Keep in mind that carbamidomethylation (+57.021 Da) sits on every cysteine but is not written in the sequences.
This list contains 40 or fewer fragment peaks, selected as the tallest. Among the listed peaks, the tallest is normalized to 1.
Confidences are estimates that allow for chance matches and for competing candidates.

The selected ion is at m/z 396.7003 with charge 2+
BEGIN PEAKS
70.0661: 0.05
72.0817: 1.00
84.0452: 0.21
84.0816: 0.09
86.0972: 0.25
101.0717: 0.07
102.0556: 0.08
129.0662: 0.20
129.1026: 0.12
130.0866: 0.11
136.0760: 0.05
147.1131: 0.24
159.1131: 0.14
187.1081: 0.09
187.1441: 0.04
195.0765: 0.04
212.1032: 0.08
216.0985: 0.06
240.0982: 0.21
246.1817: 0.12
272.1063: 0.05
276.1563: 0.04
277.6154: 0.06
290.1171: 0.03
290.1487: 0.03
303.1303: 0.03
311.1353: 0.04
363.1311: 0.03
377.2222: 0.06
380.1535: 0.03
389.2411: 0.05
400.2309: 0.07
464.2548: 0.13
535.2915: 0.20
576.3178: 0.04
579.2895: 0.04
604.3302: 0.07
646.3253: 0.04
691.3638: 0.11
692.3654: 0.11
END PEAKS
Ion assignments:
147.1131,y1
246.1817,y2
377.2222,y3
464.2548,y4
535.2915,y5
129.1026,y1-H2O
130.0866,y1-NH3
646.3253,y6-NH3
240.0982,b2-H2O
311.1353,b3-H2O
102.0556,a1
272.1063,int. ASM-H2O
290.1171,int. ASM
72.0817,imm. V
84.0452,imm. E-H2O
84.0816,imm. K-NH3
101.0717,imm. Q
Putative peptide: EQASMVK, near certain, 99%
Modifications: none; Calculated monoisotopic mass: 791.3847 Da; Mass error: +1.6 ppm; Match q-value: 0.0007; Protein match: Inosine-5'-monophosphate dehydrogenase 4 (IMD4, P50094); Protein positions: 107-113; Organism: Saccharomyces cerevisiae; Measured neutral mass: 791.386 Da; Order not fixed by the main ion series: E1-Q2

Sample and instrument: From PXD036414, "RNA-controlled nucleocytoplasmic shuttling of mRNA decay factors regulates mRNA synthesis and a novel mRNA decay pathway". Sample: Saccharomyces cerevisiae. Conditions of this sample: treatment: anti-FLAG pull-down (bait Xrn1-FLAG); extract: SDS-PAGE in-gel tryptic digest. The peptides come from proteins digested with trypsin. For these measurements the instrument was Q Exactive and fragmentation was done by HCD.